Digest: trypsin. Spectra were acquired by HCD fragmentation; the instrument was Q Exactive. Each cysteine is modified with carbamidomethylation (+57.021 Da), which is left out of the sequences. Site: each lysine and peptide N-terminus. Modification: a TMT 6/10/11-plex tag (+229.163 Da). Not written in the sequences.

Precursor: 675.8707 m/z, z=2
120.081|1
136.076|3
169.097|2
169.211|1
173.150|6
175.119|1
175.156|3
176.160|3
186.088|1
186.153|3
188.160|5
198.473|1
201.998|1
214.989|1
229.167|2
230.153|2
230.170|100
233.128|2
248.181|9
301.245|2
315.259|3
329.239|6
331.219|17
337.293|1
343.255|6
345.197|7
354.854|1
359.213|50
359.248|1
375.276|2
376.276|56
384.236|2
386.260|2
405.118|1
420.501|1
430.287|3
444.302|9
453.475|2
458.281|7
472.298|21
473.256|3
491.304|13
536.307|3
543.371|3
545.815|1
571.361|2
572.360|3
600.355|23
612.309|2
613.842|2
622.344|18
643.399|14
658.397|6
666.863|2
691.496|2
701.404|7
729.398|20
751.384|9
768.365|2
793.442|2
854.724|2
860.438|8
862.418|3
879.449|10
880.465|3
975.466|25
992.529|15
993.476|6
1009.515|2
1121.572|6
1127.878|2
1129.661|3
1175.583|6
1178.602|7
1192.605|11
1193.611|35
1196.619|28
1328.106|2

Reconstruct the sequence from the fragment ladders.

Precursor (2+) at m/z 675.8707: neutral mass 1349.727 Da.

y ions read from the C-terminal end; the starting point is water plus a proton (19.018):
y1 376.276: +357.258 = K(+229.16)
y2 491.304: +115.028 = D
y3 622.344: +131.040 = M
y4 751.384: +129.040 = E
y5 879.449: +128.065 = Q
y6 992.529: +113.080 = L/I
Last y ion to MH+: 358.21 = E with the terminal +229.16

b series read N-terminus first; origin at a proton (1.007):
b1 359.213: +358.206 = E with the terminal +229.16
b2 472.298: +113.085 = L/I
b3 600.355: +128.057 = Q
b4 729.398: +129.043 = E
b5 860.438: +131.040 = M
b6 975.466: +115.028 = D
Last b -> MH+ - H2O (whole peptide): 357.26 = K(+229.16)

Sequence matched: ELQEMDK (theoretical mass 1349.727 Da). The ladders do not distinguish L from I.

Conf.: secure
Annotated peaks:
ion	m/z
y1	376.276
y2	491.304
y3	622.344
y4	751.384
y5	879.449
y6	992.529
b1	359.213
b2	472.298
b3	600.355
b4	729.398
b5	860.438
b6	975.466
y1-NH3	359.248
y5-NH3	862.418
a1	331.219
a2	444.302
a3	572.360
a4	701.404
p-H2O(2+)	666.863
intact tag	230.170